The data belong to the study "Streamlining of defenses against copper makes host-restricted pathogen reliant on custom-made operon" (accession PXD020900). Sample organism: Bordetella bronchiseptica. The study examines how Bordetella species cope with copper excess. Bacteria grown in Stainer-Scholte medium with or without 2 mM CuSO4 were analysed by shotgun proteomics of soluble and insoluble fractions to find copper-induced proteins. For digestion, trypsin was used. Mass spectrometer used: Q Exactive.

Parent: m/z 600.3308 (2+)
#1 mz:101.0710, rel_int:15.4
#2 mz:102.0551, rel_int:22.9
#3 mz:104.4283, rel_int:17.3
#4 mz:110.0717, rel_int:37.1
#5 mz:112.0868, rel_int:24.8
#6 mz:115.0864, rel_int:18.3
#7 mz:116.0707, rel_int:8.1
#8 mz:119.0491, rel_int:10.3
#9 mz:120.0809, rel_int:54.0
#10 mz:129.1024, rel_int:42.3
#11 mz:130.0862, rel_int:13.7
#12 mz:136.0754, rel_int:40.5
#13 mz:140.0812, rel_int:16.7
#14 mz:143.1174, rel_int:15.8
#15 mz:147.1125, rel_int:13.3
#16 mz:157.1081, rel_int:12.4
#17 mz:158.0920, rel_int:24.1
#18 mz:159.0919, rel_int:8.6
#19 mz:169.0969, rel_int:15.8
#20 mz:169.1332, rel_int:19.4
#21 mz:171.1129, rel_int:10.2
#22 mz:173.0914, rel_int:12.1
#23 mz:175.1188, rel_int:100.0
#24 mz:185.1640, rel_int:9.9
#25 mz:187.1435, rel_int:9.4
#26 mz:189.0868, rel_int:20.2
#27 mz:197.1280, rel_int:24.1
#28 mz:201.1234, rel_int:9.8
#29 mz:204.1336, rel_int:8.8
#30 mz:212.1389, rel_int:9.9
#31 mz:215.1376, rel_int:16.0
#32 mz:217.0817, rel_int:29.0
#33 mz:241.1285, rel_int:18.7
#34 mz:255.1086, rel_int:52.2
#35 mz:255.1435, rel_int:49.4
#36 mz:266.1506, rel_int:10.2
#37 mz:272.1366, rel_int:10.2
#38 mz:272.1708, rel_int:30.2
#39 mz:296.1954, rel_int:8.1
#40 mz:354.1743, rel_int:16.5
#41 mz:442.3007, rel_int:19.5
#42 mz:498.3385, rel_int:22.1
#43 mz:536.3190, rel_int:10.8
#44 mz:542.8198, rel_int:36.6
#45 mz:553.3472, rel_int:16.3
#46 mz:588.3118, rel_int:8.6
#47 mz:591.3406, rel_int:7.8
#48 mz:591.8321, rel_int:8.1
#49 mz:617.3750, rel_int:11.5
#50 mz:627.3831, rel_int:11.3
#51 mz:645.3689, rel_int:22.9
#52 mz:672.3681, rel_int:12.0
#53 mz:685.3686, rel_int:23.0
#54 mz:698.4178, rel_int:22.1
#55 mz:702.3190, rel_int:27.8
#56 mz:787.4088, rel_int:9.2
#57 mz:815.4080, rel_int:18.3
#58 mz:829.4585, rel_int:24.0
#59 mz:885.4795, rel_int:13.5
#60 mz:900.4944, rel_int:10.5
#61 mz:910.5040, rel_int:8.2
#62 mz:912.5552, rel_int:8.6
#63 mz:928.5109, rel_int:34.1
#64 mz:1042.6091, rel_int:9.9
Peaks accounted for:
y1 +R	175.12
y2 +P	272.17
y4 +LL	498.34
y5 +E	627.38
y6 +A	698.42
y7 +M	829.46
y9^2 +RV	542.82
b2 +DR	272.14
b6	702.32
b7 +L	815.41
y1-18	157.11
y1-17	158.09
y2-17	255.14
b2-17	255.11
b3-17	354.17
a7	787.41
E immonium	102.06
R-17 immonium	112.09
Candidates, best first: {"DRVMAELLPR": 0.99}
Theoretical neutral mass: 1198.6492 Da
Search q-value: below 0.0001
Protein match: Bifunctional protein PutA (L490_1821, A0ABR4RCS8)
Taxon: Bordetella bronchiseptica
Order not fixed by the main ion series: none